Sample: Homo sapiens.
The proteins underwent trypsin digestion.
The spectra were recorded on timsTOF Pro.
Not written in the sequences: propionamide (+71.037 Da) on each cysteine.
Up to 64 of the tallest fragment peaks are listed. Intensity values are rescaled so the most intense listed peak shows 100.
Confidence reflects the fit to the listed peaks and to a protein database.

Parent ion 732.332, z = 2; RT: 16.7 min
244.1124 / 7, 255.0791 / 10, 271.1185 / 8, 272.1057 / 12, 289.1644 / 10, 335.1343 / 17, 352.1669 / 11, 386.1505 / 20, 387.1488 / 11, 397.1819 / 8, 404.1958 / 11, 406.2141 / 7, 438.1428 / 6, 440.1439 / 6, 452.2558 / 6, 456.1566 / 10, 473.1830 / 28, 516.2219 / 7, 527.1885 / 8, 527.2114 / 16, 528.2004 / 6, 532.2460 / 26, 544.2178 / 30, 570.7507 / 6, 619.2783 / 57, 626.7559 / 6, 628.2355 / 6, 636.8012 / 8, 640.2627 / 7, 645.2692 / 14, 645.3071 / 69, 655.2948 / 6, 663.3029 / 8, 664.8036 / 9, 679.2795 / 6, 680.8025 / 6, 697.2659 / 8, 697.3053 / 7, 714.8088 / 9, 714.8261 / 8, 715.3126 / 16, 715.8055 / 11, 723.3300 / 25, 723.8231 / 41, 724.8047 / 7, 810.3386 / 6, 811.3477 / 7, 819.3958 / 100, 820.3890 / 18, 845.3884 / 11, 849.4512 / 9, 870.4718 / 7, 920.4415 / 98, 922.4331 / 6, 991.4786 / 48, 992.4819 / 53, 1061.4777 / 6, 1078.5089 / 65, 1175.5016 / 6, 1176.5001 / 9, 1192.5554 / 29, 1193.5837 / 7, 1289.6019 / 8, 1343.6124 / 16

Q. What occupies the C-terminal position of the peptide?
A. Arginine (R)

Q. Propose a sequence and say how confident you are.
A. CPNSATSLSQDNR - 99%

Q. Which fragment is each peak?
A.
- a2, 244.1124
- b2, 272.1057
- y2, 289.1644
- b3, 386.1505
- b4-NH3, 456.1566
- b4, 473.1830
- a5, 516.2219
- b5-NH3, 527.1885
- y4, 532.2460
- b5, 544.2178
- y5, 619.2783
- b6-NH3, 628.2355
- y12-NH3++, 636.8012
- b6, 645.2692
- y12++, 645.3071
- parent-H2O++, 723.3300
- parent-NH3++, 723.8231
- y7, 819.3958
- b8, 845.3884
- y8, 920.4415
- y9, 991.4786
- y9 13C, 992.4819
- y10-NH3, 1061.4777
- y10, 1078.5089
- b11, 1175.5016
- y11, 1192.5554
- y12, 1289.6019